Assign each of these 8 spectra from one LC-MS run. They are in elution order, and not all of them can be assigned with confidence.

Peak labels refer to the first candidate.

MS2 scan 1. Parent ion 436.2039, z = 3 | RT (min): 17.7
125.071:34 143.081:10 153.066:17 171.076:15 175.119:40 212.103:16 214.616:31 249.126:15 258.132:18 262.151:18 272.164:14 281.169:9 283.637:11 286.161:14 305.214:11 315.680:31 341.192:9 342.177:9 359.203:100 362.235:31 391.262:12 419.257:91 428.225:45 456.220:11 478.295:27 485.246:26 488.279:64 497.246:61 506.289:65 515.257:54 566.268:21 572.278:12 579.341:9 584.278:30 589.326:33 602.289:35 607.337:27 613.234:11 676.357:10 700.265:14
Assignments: [(175.119, "y1+"), (262.151, "y2+"), (359.203, "y3+"), (613.234, "y5+"), (700.265, "y6+"), (362.235, "b1+"), (419.257, "b2+"), (506.289, "b3+"), (607.337, "b4+"), (341.192, "y3-H2O+"), (342.177, "y3-NH3+"), (428.225, "y4-H3PO4+"), (214.616, "y4-H3PO4++"), (515.257, "y5-H3PO4+"), (258.132, "y5-H3PO4++"), (602.289, "y6-H3PO4+"), (488.279, "b3-H2O+"), (589.326, "b4-H2O+"), (676.357, "b5-H2O+"), (391.262, "a2+"), (478.295, "a3+"), (579.341, "a4+"), (305.214, "whole tag")]
Potential peptides:
* [TMTpro]-GGSTSSS[Phospho]PSR (prob. 0.99)
Modifications: a TMTpro tag on the N-terminus and phosphorylation on S7
Matched intensity: 69%
Protein's organism: Homo sapiens

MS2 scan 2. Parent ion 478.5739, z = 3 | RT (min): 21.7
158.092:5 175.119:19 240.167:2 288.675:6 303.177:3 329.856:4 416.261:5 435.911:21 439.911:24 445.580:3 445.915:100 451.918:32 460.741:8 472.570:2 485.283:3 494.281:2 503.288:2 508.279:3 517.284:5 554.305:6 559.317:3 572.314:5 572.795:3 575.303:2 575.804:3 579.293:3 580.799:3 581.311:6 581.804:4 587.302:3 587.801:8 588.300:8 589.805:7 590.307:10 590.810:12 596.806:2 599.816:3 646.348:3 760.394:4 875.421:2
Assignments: [(175.119, "y1+"), (303.177, "y2+"), (416.261, "y3+"), (288.675, "b2++"), (158.092, "y1-NH3+"), (485.283, "y4-H2O+"), (572.314, "y5-H3PO4+"), (760.394, "y7-H3PO4+"), (875.421, "y8-H3PO4+"), (559.317, "b2-NH3+"), (646.348, "b3-NH3+"), (460.741, "b6-H3PO4++"), (517.284, "b7-H3PO4++"), (581.311, "b8-H3PO4++"), (445.915, "p-H3PO4+++"), (472.570, "p-H2O+++")]
Potential peptides:
* [TMTpro]-RDSTS[Phospho]SLQR (prob. 0.45)
* [TMTpro]-RDSTSS[Phospho]LQR (prob. 0.45)
* [TMTpro]-RDST[Phospho]SSLQR (prob. 0.05)
The peaks do not settle the modification site.
Protein's organism: Homo sapiens

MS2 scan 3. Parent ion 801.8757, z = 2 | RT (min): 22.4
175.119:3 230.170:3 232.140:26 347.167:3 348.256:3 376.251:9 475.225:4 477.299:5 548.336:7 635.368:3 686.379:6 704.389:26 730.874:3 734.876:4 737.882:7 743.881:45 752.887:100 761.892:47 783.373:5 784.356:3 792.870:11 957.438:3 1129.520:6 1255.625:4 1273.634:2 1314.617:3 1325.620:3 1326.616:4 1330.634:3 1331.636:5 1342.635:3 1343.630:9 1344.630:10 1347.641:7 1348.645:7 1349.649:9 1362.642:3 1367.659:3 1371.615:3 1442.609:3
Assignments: [(175.119, "y1+"), (232.140, "y2+"), (347.167, "y3+"), (475.225, "y4+"), (376.251, "b1+"), (477.299, "b2+"), (548.336, "b3+"), (635.368, "b4+"), (1371.615, "b10+"), (783.373, "y7-H2O+"), (957.438, "y9-H3PO4+"), (1129.520, "y11-H3PO4+"), (704.389, "b5-H3PO4+"), (784.356, "b5-H2O+"), (1273.634, "b10-H3PO4+"), (348.256, "a1+"), (752.887, "p-H3PO4++"), (792.870, "p-H2O++")]
Potential peptides:
* [TMTpro]-ATASS[Phospho]PTQQDGR (prob. 0.95)
Modifications: a TMTpro tag on the N-terminus and phosphorylation on S5
Matched intensity: 54%
Protein's organism: Homo sapiens

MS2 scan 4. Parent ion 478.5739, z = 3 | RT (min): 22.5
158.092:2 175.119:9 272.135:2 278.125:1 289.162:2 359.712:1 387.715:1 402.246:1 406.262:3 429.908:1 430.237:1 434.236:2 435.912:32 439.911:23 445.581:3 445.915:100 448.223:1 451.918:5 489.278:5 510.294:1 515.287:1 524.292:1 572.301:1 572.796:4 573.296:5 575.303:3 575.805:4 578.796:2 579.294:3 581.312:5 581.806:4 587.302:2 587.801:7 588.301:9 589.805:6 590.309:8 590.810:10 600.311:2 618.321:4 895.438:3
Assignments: [(175.119, "y1+"), (289.162, "y2+"), (402.246, "y3+"), (489.278, "y4+"), (618.321, "y5+"), (387.715, "y6++"), (406.262, "b1+"), (158.092, "y1-NH3+"), (272.135, "y2-NH3+"), (600.311, "y5-H2O+"), (359.712, "b4-H3PO4++"), (524.292, "b7-H3PO4++"), (581.312, "b8-H3PO4++"), (445.915, "p-H3PO4+++")]
Potential peptides:
* [TMTpro]-TS[Phospho]SRESLNR (prob. 0.50)
* [TMTpro]-TSS[Phospho]RESLNR (prob. 0.45)
The peaks do not settle the modification site.
Protein's organism: Homo sapiens

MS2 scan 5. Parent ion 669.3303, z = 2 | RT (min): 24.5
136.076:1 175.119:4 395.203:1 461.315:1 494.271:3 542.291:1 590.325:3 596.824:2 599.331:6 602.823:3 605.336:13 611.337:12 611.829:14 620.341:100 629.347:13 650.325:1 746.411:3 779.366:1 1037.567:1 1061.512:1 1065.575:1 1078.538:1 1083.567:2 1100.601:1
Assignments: [(175.119, "y1+"), (395.203, "y3+"), (494.271, "y4+"), (461.315, "b1+"), (650.325, "y6-H3PO4+"), (779.366, "y7-H3PO4+"), (746.411, "b4-H3PO4+"), (1065.575, "b7-H3PO4+"), (620.341, "p-H3PO4++"), (136.076, "imm Y")]
Potential peptides:
* [TMTpro]-RESS[Phospho]VGYR (prob. 0.55)
* [TMTpro]-RES[Phospho]SVGYR (prob. 0.40)
The peaks do not settle the modification site.
Protein's organism: Homo sapiens

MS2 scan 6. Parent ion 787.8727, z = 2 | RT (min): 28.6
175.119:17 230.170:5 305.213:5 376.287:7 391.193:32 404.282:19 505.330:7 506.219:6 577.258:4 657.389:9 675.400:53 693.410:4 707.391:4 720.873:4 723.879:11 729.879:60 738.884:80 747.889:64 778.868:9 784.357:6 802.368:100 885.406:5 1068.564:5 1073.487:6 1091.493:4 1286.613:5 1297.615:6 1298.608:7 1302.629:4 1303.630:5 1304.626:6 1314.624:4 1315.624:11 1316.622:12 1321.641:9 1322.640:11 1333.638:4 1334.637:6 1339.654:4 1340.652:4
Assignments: [(175.119, "y1+"), (391.193, "y3+"), (506.219, "y4+"), (577.258, "y5+"), (802.368, "y7+"), (404.282, "b1+"), (505.330, "b2+"), (784.357, "y7-H2O+"), (885.406, "y8-H3PO4+"), (1073.487, "y10-H3PO4+"), (675.400, "b4-H3PO4+"), (376.287, "a1+"), (738.884, "p-H3PO4++"), (778.868, "p-H2O++"), (305.213, "whole tag")]
Potential peptides:
* [TMTpro]-VTST[Phospho]PQADSER (prob. 0.95)
Modifications: a TMTpro tag on the N-terminus and phosphorylation on T4
Matched intensity: 57%
Protein's organism: Homo sapiens

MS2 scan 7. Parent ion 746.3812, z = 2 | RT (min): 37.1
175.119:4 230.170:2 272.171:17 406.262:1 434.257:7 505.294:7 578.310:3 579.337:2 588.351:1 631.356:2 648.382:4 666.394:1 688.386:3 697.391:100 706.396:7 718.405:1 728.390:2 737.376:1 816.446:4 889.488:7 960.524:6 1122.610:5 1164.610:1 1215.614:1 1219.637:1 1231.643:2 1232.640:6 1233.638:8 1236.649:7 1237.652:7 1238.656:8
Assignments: [(175.119, "y1+"), (272.171, "y2+"), (666.394, "y6+"), (434.257, "b1+"), (505.294, "b2+"), (648.382, "y6-H2O+"), (889.488, "y9-H3PO4+"), (960.524, "y10-H3PO4+"), (728.390, "b5-H3PO4+"), (1122.610, "b9-H3PO4+"), (406.262, "a1+"), (697.391, "p-H3PO4++"), (737.376, "p-H2O++")]
Potential peptides:
* [TMTpro]-EAPGS[Phospho]PPLSPR (prob. 0.85)
* [TMTpro]-EAPGSPPLS[Phospho]PR (prob. 0.10)
The peaks do not settle the modification site.
Modifications: a TMTpro tag on the N-terminus and phosphorylation on S5
Matched intensity: 71%
Protein's organism: Homo sapiens

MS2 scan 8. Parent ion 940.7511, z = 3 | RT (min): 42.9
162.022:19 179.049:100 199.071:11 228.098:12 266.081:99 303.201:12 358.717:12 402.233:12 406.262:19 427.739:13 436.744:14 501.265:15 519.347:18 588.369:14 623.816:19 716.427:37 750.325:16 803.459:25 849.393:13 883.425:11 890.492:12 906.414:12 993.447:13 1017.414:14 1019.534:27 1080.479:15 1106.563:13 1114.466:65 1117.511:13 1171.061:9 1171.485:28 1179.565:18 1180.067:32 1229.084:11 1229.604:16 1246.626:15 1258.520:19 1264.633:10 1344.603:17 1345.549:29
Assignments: [(179.049, "y1+"), (266.081, "y2+"), (1017.414, "y9+"), (1114.466, "y10+"), (1171.485, "y11+"), (1258.520, "y12+"), (1345.549, "y13+"), (406.262, "b1+"), (519.347, "b2+"), (1117.511, "b7+"), (588.369, "b3-H3PO4+"), (716.427, "b4-H3PO4+"), (803.459, "b5-H3PO4+"), (883.425, "b5-H2O+"), (890.492, "b6-H3PO4+"), (1019.534, "b7-H3PO4+"), (1106.563, "b8-H3PO4+"), (1264.633, "b10-H3PO4+"), (1344.603, "b10-H2O+"), (1179.565, "b21-H3PO4++"), (1180.067, "b21-H3PO4++ M+1")]
Potential peptides:
* [TMTpro]-TLS[Phospho]QSSESGTLSSGPPGHTMEVSC[Carbamidomethyl] (prob. 0.98)
Modifications: a TMTpro tag on the N-terminus, phosphorylation on S3 and carbamidomethylation on C24
Matched intensity: 71%
Protein's organism: Homo sapiens

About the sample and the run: Sample source (organism): Homo sapiens. Conditions of this sample: run type: fraction series; extract: Fe-NTA phosphopeptide enrichment; fraction: 19. The protein sample was treated with trypsin for digestion. Note that the data were acquired on Orbitrap Ascend with HCD fragmentation.